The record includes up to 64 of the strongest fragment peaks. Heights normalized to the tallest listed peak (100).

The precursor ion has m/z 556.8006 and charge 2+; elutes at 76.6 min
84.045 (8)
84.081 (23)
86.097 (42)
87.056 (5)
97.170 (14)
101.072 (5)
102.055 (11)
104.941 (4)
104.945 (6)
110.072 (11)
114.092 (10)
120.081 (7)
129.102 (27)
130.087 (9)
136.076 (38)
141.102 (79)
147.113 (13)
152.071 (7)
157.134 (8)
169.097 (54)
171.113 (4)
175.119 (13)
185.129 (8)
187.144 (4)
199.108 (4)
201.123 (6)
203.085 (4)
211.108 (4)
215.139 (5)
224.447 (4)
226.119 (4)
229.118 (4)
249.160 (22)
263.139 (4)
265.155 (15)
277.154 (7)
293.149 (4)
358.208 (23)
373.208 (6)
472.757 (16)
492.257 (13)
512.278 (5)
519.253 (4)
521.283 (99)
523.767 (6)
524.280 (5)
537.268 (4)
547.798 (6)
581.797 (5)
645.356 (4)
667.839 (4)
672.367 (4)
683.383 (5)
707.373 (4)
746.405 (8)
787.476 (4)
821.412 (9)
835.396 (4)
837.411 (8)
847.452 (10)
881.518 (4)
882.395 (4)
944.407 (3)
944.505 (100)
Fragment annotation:
175.119 y1
645.356 y5
746.405 y6
847.452 y7
944.505 y8
472.757 y8++
521.283 y9++
169.097 b2
512.278 y9-H2O++
141.102 a2
547.798 precursor-H2O++
171.113 int(PT-CO)
199.108 int(PT)
201.123 int(EV-CO)
211.108 int(EV-H2O)
229.118 int(EV)
84.045 imm E-H2O
86.097 imm L/I
102.055 imm E
Peptide call: APPTTEEVLR
Estimated confidence: almost certain
Modifications: none | Molecular formula: C48H81N13O17 | Monoisotopic mass: 1111.5873 Da | Precursor mass error: -0.6 ppm | Matched intensity: 56% | From protein: Guanine nucleotide-releasing factor 2 (C3G, O77086) | Protein positions: 311-320

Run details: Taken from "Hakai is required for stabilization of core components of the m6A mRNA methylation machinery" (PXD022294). Sample species: Drosophila melanogaster. Sample details: strain: S2R+; material: cells; genotype: control knockdown (lacZ dsRNA). The enzyme used for digestion was trypsin. Instrument: Q Exactive Plus, HCD.